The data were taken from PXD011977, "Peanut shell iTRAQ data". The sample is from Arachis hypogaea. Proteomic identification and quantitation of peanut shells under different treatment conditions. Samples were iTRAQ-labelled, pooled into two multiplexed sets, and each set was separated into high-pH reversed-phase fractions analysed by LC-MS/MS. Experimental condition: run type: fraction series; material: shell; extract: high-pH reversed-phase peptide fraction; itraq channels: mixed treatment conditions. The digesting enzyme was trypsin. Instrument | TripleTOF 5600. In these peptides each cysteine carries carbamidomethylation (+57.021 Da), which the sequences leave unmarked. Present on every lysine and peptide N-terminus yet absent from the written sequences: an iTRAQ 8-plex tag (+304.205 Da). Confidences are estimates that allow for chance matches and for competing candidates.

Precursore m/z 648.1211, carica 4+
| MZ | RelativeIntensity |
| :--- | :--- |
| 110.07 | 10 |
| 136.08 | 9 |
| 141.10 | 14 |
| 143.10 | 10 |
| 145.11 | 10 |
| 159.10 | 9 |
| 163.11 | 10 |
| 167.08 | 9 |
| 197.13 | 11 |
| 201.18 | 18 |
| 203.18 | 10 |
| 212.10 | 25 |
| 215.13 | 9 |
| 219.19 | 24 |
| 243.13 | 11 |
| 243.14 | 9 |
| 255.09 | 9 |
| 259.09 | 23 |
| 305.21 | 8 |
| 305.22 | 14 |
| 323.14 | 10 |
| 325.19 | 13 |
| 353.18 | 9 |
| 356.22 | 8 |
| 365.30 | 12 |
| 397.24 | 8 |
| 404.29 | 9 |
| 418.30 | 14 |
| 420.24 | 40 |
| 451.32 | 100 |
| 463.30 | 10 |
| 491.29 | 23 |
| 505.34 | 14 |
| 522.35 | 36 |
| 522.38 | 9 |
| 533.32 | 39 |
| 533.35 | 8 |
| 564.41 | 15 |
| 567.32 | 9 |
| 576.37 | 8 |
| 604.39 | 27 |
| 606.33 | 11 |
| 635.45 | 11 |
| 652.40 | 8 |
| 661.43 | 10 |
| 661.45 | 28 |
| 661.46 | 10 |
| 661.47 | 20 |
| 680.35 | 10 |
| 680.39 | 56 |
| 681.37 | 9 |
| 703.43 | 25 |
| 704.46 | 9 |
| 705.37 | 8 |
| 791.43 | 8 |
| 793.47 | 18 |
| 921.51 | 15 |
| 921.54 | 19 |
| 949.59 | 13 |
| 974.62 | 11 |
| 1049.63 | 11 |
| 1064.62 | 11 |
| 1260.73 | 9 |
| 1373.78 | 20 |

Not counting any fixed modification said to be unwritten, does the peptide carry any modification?
No.

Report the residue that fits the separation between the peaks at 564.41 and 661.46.
Spacing 97.05 -> proline (P), residue mass 97.05.

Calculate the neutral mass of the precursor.
2588.455 Da [(m/z − 1.00728) × 4].

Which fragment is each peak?
451.32 = y1 +K; 564.41 = y2 +I; 661.46 = y3 +P; 974.62 = y6 +LEA; 420.24 = b1 +D; 533.32 = b2 +I; 680.39 = b3 +F; 793.47 = b4 +L; 921.54 = b5 +Q; 1373.78 = b9; 505.34 = a2; 652.40 = a3; 325.19 = internal PNL; 356.22 = internal LLE; 567.32 = internal PNLLE

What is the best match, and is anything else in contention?
DIFLQQPNLLELEAPIK, near certain, 99%

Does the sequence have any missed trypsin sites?
None present.